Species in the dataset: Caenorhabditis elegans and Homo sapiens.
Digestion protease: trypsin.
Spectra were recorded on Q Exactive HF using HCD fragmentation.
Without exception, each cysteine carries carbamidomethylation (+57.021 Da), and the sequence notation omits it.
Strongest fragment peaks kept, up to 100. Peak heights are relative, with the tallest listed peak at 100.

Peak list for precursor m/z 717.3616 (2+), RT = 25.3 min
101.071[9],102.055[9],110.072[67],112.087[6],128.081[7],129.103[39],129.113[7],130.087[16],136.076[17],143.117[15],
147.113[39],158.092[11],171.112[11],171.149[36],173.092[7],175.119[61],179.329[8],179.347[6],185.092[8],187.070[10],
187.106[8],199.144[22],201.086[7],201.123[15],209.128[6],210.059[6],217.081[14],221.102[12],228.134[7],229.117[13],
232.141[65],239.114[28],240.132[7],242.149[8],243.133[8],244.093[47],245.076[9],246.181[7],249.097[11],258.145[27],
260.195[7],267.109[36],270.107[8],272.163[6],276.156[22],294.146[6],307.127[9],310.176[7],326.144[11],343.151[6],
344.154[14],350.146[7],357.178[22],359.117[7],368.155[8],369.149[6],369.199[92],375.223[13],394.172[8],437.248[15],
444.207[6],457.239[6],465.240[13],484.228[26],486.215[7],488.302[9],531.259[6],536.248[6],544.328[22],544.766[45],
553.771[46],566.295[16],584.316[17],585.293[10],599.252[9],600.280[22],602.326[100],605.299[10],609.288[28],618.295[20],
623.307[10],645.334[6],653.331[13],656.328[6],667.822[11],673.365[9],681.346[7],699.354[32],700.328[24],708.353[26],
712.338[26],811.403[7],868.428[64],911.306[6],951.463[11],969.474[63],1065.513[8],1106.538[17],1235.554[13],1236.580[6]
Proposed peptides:
1. VVEHTGVIDDHGR - firm, 99%
Mods: none | Formula: C60H96N20O21 | Monoisotopic mass: 1432.7059 Da | Intensity explained: 57% | Backbone bonds with an ion: 12 of 12 | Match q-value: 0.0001 | Source protein: Disks large homolog 1 (dlg-1, G5ECY0) | Organism: Caenorhabditis elegans | Residues the ladder does not order: none
Peak identities:
* 369.199 = y3
* 110.072 = immonium H
* 232.141 = y2
* 868.428 = y8
* 969.474 = y9
* 175.119 = y1
* 553.771 = y10^2
* 544.766 = y10-H2O^2
* 171.149 = a2
* 267.109 = internal EH
* 609.288 = y11-H2O^2
* 239.114 = internal HT
* 258.145 = internal TGV
* 708.353 = parent-H2O^2
* 712.338 = y6
* 484.228 = y4
* 199.144 = b2
* 618.295 = y11^2
* 1106.538 = y10
* 566.295 = b5
* 201.123 = internal VE-CO
* 437.248 = a4
* 1235.554 = y11
* 465.240 = b4
* 229.117 = internal VE
* 221.102 = internal HT-H2O
* 951.463 = y9-H2O
* 667.822 = y12^2
* 249.097 = internal EH-H2O
* 158.092 = y1-NH3
* 605.299 = b6-H2O
* 623.307 = b6
* 102.055 = immonium E
* 599.252 = y5
* 1065.513 = b10
* 368.155 = internal EHT
* 350.146 = internal EHT-H2O
* 129.113 = immonium R
* 310.176 = b3-H2O
* 240.132 = internal TGV-H2O
* 811.403 = y7
* 112.087 = immonium R-NH3